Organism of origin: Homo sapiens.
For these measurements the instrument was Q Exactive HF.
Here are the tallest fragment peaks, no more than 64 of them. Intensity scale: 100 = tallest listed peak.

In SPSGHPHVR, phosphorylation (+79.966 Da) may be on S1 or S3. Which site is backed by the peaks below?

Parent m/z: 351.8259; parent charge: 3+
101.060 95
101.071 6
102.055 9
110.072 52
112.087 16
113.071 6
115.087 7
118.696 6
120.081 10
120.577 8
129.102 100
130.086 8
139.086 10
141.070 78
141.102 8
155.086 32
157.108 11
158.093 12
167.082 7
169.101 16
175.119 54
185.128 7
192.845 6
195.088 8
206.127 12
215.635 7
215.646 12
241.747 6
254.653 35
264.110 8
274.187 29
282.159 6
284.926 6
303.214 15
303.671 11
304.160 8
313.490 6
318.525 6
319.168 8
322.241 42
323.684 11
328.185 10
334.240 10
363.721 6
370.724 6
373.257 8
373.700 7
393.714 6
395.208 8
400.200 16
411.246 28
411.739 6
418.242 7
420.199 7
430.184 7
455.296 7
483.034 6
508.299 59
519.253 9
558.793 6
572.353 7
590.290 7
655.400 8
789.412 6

The modification is placed on S1, which gives S(ph)PSGHPHVR. ion(s): y7^2 at 395.208 and y7 at 789.412 | fits: S1 | does not fit: S3.

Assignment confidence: secure, 99%
Peak annotations: 508.299 y4, 175.119 y1, 110.072 imm(H), 254.653 y4^2, 274.187 y2, 411.246 y3, 112.087 imm(R-NH3), 158.093 y1-NH3, 206.127 y3^2, 157.108 y1-H2O, 319.168 prec-H3PO4^3, 395.208 y7^2, 167.082 b2-H3PO4, 789.412 y7